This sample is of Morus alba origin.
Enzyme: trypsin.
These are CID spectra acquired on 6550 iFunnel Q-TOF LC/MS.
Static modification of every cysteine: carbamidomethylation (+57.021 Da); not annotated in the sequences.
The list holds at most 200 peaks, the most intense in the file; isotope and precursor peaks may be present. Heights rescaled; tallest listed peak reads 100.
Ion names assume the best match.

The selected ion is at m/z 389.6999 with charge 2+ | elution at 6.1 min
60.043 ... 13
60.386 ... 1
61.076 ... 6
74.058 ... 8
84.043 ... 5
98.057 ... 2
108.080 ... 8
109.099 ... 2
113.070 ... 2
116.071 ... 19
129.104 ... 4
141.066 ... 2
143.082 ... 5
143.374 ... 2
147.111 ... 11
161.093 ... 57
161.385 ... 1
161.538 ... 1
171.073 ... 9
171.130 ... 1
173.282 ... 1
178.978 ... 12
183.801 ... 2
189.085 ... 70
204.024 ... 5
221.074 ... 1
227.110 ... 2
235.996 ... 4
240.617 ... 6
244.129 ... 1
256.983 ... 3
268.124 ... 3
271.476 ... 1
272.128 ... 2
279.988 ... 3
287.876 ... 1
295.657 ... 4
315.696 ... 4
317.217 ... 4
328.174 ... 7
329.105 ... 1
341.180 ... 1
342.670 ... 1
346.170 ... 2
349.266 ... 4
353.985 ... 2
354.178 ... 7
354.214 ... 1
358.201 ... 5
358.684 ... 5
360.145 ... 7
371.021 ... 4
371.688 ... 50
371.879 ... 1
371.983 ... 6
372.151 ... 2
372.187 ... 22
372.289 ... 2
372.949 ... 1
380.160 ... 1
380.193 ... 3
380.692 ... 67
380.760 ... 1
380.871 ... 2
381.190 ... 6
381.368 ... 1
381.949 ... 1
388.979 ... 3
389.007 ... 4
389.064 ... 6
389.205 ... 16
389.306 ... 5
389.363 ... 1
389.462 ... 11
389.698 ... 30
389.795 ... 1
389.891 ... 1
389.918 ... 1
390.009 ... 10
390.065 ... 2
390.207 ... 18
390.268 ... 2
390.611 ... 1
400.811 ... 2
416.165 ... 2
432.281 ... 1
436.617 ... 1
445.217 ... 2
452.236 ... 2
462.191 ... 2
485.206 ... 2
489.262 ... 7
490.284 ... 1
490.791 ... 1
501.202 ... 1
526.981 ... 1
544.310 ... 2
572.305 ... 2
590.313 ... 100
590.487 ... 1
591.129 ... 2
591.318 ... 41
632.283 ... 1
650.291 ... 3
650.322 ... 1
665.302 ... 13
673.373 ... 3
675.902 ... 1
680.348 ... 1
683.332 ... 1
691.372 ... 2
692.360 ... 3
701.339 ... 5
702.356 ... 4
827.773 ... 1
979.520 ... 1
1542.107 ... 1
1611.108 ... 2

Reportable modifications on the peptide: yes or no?
No, there is none to report.

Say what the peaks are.
590.31 (y6), 189.09 (b2), 380.69 (p-H2O++), 161.09 (a2), 591.32 (y6 M+1), 389.70 (p++), 147.11 (y1), 171.07 (b2-H2O), 489.26 (y5), 381.19 (p-H2O++ M+1), 317.22 (y3), 295.66 (y6++), 272.13 (b3-H2O), 462.19 (b5), 691.37 (y7), 572.31 (y6-H2O), 632.28 (b7)

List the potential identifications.
1. STTGDGLK [probable]